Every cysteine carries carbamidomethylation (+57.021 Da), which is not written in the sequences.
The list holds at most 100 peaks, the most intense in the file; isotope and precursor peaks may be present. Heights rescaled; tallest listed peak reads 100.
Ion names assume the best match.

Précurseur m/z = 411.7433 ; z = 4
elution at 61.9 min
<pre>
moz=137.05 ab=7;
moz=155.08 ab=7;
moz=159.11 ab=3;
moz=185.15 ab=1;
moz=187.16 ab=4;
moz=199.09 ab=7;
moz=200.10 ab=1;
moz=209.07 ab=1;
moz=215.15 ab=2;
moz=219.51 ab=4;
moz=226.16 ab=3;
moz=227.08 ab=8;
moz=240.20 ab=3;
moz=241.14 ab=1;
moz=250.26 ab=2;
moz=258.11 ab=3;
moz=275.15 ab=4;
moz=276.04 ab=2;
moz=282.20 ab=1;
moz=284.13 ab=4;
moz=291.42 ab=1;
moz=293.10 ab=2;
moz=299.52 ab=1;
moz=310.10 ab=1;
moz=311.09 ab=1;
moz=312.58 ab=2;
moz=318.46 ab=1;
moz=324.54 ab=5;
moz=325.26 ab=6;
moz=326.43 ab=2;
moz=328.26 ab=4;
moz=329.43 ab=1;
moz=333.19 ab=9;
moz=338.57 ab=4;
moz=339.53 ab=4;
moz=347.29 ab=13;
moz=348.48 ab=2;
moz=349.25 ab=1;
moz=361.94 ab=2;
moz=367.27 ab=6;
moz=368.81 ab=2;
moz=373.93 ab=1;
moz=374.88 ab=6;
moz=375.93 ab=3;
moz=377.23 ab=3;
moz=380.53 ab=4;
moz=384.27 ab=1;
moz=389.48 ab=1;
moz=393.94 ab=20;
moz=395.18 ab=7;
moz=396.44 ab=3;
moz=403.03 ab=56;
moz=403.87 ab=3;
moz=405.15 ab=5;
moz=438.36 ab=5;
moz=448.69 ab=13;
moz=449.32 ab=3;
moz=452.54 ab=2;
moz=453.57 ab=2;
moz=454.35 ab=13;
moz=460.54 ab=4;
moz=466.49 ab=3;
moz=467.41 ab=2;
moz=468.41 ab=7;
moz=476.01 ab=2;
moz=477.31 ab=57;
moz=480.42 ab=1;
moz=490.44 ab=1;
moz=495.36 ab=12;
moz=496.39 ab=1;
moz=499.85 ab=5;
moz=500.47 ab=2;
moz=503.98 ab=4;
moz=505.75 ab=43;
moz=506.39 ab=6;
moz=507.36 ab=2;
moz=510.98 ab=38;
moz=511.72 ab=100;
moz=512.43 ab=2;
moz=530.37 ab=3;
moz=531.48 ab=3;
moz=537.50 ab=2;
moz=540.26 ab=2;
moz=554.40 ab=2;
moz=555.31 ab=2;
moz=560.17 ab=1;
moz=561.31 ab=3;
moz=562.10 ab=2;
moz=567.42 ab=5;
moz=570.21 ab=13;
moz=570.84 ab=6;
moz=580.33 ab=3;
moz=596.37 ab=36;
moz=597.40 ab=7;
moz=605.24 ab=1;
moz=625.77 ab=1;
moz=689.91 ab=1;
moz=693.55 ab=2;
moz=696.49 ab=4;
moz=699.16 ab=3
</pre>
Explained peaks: none
Best candidate: unknown

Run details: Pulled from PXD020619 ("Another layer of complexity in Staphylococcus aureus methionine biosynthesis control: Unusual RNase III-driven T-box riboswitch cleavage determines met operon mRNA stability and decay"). Taxonomy: Staphylococcus aureus subsp. aureus str. Newman. The enzyme used for digestion was trypsin. The method of fragmentation was CID. MS2 resolution: low (0.5 m/z tolerance).